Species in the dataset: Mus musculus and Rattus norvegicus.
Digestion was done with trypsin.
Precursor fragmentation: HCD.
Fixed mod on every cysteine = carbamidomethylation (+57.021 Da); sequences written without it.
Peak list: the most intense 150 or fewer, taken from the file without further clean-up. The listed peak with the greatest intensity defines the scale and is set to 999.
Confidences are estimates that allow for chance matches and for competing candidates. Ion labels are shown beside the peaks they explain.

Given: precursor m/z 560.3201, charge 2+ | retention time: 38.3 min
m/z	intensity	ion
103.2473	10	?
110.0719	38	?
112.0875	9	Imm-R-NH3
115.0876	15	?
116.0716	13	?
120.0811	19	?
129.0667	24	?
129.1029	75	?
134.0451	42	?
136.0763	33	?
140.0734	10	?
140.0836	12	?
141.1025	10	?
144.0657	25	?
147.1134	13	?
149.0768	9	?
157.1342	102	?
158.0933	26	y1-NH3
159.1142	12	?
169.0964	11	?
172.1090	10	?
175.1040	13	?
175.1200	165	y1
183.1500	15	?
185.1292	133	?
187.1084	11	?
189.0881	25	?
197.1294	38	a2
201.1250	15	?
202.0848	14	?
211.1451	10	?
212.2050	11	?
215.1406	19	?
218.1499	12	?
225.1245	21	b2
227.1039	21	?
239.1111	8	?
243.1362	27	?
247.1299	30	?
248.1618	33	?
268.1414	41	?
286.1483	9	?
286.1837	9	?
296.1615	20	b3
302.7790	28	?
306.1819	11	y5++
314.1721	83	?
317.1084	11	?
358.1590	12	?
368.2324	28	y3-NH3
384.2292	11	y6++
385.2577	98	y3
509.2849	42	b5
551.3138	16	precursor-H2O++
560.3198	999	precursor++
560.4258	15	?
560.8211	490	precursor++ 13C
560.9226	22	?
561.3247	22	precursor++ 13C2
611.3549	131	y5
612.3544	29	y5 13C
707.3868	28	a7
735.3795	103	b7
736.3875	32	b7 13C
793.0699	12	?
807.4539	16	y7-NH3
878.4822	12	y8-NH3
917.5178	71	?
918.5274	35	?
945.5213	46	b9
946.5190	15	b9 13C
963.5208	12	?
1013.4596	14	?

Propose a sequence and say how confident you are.
1) (-17.03)-QLAGRPEPLR - 0.99

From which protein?
Protein tweety homolog (Ttyh3, A0A0G2K0W3, Rattus norvegicus), residues 157 to 166.

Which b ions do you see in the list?
b2, b3, b5, b7 and b9.